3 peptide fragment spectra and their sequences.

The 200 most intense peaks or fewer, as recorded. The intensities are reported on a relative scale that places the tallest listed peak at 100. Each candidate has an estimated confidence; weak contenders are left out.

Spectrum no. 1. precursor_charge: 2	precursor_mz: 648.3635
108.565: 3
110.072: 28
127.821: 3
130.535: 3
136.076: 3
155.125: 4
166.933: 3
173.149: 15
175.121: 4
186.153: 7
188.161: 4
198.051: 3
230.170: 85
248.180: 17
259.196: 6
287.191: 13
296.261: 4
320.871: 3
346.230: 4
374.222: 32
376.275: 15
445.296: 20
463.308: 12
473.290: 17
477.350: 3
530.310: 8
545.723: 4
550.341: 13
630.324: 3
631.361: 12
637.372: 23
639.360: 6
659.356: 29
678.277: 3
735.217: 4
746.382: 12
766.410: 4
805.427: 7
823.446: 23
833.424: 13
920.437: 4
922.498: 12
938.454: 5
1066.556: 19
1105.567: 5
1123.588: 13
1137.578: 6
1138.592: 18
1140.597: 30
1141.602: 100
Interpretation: [TMT6plex]-GSVGESSSK[TMT6plex] - secure, 99%
Modified residues: a TMT 6/10/11-plex tag on the N-terminus and a TMT 6/10/11-plex tag on K9
Formula: C48[13C]8H96N12[15N]2O20
Theoretical neutral mass: 1294.7134 Da
Mass error: -0.8 ppm
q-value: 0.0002
Fragment annotation:
230.170 → tag ion
259.196 → a1
287.191 → b1
346.230 → a2
374.222 → b2
376.275 → y1
445.296 → a3
463.308 → y2
473.290 → b3
530.310 → b4
550.341 → y3
631.361 → a5
637.372 → y4
639.360 → precursor-H2O²⁺
659.356 → b5
746.382 → b6
766.410 → y5
805.427 → y6-H2O
823.446 → y6
833.424 → b7
920.437 → b8
922.498 → y7

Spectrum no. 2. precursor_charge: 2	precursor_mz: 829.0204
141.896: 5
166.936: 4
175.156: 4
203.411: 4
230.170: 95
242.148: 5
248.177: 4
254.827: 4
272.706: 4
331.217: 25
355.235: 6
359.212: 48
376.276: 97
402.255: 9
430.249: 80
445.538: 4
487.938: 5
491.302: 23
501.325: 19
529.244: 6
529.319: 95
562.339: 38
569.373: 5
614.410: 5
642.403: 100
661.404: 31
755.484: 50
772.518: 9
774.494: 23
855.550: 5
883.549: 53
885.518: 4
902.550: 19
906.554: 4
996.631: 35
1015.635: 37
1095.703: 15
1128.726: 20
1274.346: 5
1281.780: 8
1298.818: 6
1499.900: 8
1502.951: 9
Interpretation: [TMT6plex]-EAVLLQLVADK[TMT6plex] - secure, 99%
Modified residues: a TMT 6/10/11-plex tag on the N-terminus and a TMT 6/10/11-plex tag on K11
Formula: C70[13C]8H135N15[15N]2O21
Theoretical neutral mass: 1656.0228 Da
Mass error: +2.1 ppm
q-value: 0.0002
Fragment annotation:
230.170 → tag ion
242.148 → int LQ
331.217 → a1
355.235 → int LLQ
359.212 → b1
376.276 → y1
402.255 → a2
430.249 → b2
491.302 → y2
501.325 → a3
529.319 → b3
562.339 → y3
614.410 → a4
642.403 → b4
661.404 → y4
755.484 → b5
774.494 → y5
855.550 → a6
883.549 → b6
885.518 → y6-NH3
902.550 → y6
996.631 → b7
1015.635 → y7
1095.703 → b8
1128.726 → y8
1298.818 → y10

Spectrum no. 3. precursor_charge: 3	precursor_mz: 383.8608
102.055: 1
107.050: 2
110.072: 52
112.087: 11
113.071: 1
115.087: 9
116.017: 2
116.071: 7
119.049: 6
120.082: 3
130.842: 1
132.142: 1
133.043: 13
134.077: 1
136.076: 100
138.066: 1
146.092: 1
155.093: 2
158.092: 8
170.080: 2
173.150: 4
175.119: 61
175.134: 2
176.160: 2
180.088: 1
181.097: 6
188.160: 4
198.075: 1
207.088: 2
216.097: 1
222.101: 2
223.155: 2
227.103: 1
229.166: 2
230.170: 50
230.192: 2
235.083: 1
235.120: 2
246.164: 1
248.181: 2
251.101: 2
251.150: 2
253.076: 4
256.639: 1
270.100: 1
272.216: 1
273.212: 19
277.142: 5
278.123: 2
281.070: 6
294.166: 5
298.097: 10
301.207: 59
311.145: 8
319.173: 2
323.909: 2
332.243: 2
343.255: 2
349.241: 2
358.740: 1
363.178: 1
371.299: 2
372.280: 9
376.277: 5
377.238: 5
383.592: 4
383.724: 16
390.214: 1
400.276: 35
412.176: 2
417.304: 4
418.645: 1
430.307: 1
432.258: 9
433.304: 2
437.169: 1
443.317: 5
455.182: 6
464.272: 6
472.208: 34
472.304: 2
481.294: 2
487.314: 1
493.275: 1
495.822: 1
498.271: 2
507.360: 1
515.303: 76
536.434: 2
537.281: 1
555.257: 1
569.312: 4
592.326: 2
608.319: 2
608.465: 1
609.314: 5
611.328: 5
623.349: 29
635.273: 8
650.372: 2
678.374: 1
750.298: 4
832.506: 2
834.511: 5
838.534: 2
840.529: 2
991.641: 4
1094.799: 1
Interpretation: [TMT6plex]-AVDYC[Carbamidomethyl]HR - probable, 95%
Modified residues: a TMT 6/10/11-plex tag on the N-terminus and carbamidomethylation on C5
Formula: C46[13C]4H77N14[15N]O14S
Theoretical neutral mass: 1148.5600 Da
Mass error: +0.5 ppm
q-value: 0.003
Fragment annotation:
110.072 → imm. H
112.087 → imm. R-NH3
133.043 → imm. C(cam)
136.076 → imm. Y
158.092 → y1-NH3
175.119 → y1
230.170 → tag ion
270.100 → int C[Carbamidomethyl]H-CO
273.212 → a1
294.166 → y2-H2O
298.097 → int C[Carbamidomethyl]H
301.207 → b1
372.280 → a2
400.276 → b2
455.182 → y3-NH3
472.208 → y3
515.303 → b3
635.273 → y4
750.298 → y5

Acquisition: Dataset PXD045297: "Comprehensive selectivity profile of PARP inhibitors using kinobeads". Origin (species): Homo sapiens. Kinobeads competition pull-down with PARP inhibitors (olaparib, talazoparib, niraparib) in a lysate mix of human cell lines and placenta, in a 9-point dose-response with TMT quantification. The aim is to find kinase off-targets of each inhibitor. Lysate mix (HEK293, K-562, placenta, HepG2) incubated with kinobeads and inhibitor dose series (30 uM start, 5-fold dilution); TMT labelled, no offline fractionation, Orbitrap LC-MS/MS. The proteins had been digested by trypsin.